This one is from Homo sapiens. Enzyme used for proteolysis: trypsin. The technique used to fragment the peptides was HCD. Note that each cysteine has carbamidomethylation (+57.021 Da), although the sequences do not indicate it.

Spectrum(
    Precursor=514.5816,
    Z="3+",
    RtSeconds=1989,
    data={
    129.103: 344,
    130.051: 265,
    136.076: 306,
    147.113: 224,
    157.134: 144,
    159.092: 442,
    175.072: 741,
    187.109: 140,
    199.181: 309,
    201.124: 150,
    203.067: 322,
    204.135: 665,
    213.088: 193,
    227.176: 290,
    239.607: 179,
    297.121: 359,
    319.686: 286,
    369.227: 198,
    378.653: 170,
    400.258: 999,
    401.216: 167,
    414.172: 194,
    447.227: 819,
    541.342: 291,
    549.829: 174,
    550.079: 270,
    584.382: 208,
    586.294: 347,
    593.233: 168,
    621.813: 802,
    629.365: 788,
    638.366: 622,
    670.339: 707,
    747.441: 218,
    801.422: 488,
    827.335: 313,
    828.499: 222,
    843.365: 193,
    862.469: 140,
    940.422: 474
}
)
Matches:
* DSPAGDHDYALPVGK, 99%
Mods: none
Formula: C67H100N18O24
Calculated mass: 1540.7158 Da
Precursor mass error: +4.7 ppm
Organism: Homo sapiens
Stretches of unproven order: D1-S2, G5-H7, A10-L11, P12-V13
Explained peaks:
129.103: y(1)-H2O
136.076: immonium Y
147.113: y(1)
175.072: a(2)
187.109: y(2)-NH3
203.067: b(2)
204.135: y(2)
400.258: y(4)
447.227: y(13)+++
584.382: y(6)
586.294: y(11)++
593.233: PAGDHD internal
621.813: y(12)++
670.339: y(13)++
747.441: y(7)
862.469: y(8)